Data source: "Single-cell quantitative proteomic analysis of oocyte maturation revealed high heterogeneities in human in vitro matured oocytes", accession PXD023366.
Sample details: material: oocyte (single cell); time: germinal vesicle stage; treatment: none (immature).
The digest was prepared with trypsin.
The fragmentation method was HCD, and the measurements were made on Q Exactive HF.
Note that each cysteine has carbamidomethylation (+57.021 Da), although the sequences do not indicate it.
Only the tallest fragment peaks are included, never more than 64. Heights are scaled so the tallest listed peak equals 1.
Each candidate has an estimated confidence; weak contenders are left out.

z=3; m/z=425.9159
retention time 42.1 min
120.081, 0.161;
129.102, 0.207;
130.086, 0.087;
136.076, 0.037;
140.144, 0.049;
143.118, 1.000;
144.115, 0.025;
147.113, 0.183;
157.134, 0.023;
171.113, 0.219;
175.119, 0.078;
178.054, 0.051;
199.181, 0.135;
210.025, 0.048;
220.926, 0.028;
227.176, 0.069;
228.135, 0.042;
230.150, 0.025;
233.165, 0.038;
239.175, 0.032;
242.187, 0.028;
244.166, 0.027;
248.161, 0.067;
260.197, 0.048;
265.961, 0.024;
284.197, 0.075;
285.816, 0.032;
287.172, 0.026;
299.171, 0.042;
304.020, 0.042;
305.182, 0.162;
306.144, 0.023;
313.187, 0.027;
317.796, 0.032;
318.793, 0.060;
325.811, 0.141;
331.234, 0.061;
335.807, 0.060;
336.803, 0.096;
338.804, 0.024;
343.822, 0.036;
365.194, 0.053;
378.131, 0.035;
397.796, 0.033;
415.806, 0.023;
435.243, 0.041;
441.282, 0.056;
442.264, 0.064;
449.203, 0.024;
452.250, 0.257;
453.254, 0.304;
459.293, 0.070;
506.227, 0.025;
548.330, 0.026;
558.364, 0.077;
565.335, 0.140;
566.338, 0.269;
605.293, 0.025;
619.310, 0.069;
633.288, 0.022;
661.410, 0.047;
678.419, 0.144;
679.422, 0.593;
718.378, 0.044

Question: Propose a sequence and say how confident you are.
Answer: IKFDDVVQAIK (99%)

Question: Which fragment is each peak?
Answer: y1 (147.113), y2 (260.197), y3 (331.234), y4 (459.293), y4^2 (230.150), y5 (558.364), b2 (242.187), b5 (619.310), b6 (718.378), y1-18 (129.102), y1-17 (130.086), y4-18 (441.282), y4-17 (442.264), y8-18^2 (435.243), immonium F (120.081)
Apparently also in the isolation window: GILLFGTK [z=2] - b2 (171.113), y2 (248.161), b3 (284.197), y3 (305.182), y4 (452.250), y5 (565.335), y6 (678.419)